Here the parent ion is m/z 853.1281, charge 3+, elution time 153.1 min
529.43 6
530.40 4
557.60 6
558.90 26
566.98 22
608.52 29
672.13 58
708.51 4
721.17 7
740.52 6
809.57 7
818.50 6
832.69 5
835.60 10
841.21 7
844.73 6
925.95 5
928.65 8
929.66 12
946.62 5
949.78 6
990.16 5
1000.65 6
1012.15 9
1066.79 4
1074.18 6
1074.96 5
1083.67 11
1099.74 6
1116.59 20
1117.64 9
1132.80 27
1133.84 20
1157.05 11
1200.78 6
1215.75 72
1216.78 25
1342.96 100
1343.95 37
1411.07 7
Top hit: (+57.02)-WTSQSALDLGVPLPIITESVFAR
Chance of being right: 0.35
Lower-ranked matches: n/a
Observed mass: 2556.362 Da
Matched peaks:
558.90  b10++
566.98  y10++
608.52  b11++
672.13  y12++
708.51  y6
809.57  y7
818.50  b15++
946.62  b8
990.16  b18++
1074.18  b20-H2O++
1116.59  b10
1117.64  b10 iso1
1132.80  y10
1133.84  y10 iso1
1157.05  b21++
1215.75  b11
1216.78  b11 iso1
1342.96  y12
1343.95  y12 iso1

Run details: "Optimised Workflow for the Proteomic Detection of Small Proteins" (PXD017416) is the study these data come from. Origin (species): Bacillus subtilis subsp. subtilis str. 168. Digestion was done with trypsin. The spectra were recorded with CID fragmentation. Low-resolution MS/MS; allow 0.5 m/z on fragment masses.